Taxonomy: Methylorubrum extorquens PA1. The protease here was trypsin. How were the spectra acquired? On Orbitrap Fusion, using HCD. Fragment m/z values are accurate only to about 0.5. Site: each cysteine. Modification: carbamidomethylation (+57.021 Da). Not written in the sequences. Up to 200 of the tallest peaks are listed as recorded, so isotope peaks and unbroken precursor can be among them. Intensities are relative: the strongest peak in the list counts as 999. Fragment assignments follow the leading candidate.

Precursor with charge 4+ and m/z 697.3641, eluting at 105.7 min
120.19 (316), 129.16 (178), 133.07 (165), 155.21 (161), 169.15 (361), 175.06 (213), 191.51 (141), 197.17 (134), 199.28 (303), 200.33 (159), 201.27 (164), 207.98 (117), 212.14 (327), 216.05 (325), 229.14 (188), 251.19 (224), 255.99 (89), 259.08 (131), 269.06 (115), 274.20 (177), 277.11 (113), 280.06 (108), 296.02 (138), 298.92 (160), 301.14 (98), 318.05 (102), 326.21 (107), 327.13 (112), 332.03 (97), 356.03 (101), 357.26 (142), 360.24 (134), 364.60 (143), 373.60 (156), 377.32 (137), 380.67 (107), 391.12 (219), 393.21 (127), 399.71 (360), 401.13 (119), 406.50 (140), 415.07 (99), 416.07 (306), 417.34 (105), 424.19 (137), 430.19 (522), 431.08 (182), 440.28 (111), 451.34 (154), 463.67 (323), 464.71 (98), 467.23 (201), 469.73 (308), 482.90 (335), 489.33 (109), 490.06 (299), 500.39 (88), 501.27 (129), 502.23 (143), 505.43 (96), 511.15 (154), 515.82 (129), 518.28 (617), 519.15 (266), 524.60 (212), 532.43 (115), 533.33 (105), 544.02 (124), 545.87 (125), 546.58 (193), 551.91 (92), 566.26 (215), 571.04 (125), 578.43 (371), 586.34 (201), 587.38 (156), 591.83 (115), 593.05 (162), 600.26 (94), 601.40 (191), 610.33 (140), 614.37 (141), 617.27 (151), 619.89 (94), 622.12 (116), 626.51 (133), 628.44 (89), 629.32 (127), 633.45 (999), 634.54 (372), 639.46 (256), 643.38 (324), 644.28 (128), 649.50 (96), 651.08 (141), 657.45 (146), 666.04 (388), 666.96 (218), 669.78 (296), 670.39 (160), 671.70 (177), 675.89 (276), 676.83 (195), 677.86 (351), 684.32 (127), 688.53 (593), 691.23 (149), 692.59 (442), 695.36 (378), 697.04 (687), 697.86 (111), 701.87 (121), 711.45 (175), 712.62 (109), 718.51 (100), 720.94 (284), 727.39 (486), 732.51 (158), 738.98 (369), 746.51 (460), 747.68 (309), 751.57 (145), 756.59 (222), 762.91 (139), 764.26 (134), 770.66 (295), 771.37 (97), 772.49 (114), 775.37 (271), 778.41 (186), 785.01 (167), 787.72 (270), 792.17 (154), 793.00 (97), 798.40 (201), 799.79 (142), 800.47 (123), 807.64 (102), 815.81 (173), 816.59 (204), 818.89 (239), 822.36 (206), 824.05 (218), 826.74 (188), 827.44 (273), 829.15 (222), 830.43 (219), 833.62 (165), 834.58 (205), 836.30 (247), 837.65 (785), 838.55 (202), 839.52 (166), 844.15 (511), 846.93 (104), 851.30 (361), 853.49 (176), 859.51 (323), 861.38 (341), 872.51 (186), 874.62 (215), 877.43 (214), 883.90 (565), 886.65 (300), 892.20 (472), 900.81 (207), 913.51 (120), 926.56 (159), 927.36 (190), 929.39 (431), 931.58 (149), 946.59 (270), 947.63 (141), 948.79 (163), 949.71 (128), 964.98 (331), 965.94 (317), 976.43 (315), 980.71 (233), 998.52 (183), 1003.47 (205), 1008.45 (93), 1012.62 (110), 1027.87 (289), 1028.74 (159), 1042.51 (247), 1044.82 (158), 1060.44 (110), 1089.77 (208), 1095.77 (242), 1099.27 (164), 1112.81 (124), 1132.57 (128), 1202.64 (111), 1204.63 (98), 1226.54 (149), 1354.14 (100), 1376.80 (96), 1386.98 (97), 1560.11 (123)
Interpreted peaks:
129.16: b2
175.06: y1
430.19: b5
431.08: b5 isotope
501.27: b6 or y5-NH3
518.28: y5
519.15: y5 isotope
544.02: b12 2+ or y10 2+
633.45: y6
634.54: y6 isotope
746.51: y7
851.30: y16 2+ or b18 2+
859.51: y8
929.39: y17 2+
964.98: b20 2+
Rank 1: AGISTATTGAVREAVDEALNLLDSGQAR (confidence 0.99)
Intensity explained: 13%
Backbone bonds with an ion: 8 of 27
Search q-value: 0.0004
Taxon: Methylorubrum extorquens
Neutral mass: 2785.427 Da
Stretches of unproven order: A1-G2, I3-T5, A6-V11, R12-N20, S24-A27